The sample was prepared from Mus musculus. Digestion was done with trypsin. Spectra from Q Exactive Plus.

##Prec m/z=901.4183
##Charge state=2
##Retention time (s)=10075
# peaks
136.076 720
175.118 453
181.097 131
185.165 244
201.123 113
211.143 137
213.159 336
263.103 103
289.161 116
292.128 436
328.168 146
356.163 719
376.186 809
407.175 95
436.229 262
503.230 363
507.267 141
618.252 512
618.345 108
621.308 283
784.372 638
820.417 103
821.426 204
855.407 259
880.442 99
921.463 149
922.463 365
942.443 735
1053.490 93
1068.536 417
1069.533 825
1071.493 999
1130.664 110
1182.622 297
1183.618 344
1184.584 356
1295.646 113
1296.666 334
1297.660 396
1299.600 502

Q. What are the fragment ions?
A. 175.12 (y1+) | 289.16 (y2+) | 436.23 (y3+) | 507.27 (y4+) | 621.31 (y5+) | 784.37 (y6+) | 855.41 (y7+) | 942.44 (y8+) | 1299.60 (y11+) | 356.16 (b3+) | 503.23 (b4+) | 618.25 (b5+) | 328.17 (a3+) | 263.10 (FD internal) | 376.19 (LFD internal) | 136.08 (immonium Y)

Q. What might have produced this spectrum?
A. [-17.0265]-QMLFDLESAYNAFNR [near certain]